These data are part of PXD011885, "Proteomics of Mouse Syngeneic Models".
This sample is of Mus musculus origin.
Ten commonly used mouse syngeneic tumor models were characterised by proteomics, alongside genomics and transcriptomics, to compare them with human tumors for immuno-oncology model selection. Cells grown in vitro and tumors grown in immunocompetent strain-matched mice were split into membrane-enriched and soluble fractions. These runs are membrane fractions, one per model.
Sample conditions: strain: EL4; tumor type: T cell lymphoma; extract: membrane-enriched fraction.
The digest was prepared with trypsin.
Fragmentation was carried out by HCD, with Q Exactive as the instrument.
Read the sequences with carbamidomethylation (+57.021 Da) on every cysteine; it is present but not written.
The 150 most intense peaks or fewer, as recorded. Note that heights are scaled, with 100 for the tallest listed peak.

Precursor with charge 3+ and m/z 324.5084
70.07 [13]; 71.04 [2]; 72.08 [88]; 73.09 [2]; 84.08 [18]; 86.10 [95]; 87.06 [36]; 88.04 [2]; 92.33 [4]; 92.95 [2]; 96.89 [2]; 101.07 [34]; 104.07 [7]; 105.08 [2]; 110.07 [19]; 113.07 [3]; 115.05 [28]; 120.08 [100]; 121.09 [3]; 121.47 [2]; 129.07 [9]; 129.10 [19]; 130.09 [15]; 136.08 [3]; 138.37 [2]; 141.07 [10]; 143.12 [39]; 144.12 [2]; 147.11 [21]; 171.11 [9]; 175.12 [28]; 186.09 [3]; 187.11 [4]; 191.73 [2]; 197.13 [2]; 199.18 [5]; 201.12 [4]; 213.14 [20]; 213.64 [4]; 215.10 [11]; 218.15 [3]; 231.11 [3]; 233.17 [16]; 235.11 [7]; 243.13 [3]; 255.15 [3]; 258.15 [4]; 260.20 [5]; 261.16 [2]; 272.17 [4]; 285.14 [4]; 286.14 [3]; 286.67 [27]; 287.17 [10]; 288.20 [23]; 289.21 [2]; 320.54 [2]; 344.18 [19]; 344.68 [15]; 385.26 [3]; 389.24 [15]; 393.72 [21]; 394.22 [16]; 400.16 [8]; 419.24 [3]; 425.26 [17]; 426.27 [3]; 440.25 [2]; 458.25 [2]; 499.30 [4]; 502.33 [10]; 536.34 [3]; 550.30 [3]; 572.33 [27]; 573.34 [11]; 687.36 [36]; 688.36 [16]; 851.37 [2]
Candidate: GGAVDFHLR (0.99)
Modifications: none
Elemental formula: C43H66N14O12
Error: +5.0 ppm
Share of listed intensity explained: 77%
Backbone bonds with an ion: 7 of 8
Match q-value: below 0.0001
Protein: Allergin-1 (Milr1, Q3TB92)
Protein's organism: Mus musculus
Precursor neutral mass: 970.503 Da
Order not fixed by the main ion series: none
Fragment matches: 72.08 = immonium V, 73.09 = immonium V iso1, 86.10 = immonium L/I, 87.06 = a2, 88.04 = immonium D, 101.07 = internal GA-CO, 110.07 = immonium H, 115.05 = b2, 120.08 = immonium F, 121.09 = immonium F iso1, 129.07 = internal GA, 143.12 = internal AV-CO, 144.12 = internal AV-CO iso1, 171.11 = internal AV, 175.12 = y1, 186.09 = b3, 187.11 = internal VD-CO, 213.14 = y3^2+, 213.64 = y3^2+ iso1, 215.10 = internal VD, 285.14 = internal FH, 286.14 = internal AVD, 286.67 = y4^2+, 287.17 = y4^2+ iso1, 288.20 = y2, 289.21 = y2 iso1, 344.18 = y5^2+, 344.68 = y5^2+ iso1, 393.72 = y6^2+, 394.22 = y6^2+ iso1, 400.16 = internal DFH, 425.26 = y3, 426.27 = y3 iso1, 572.33 = y4, 573.34 = y4 iso1, 687.36 = y5, 688.36 = y5 iso1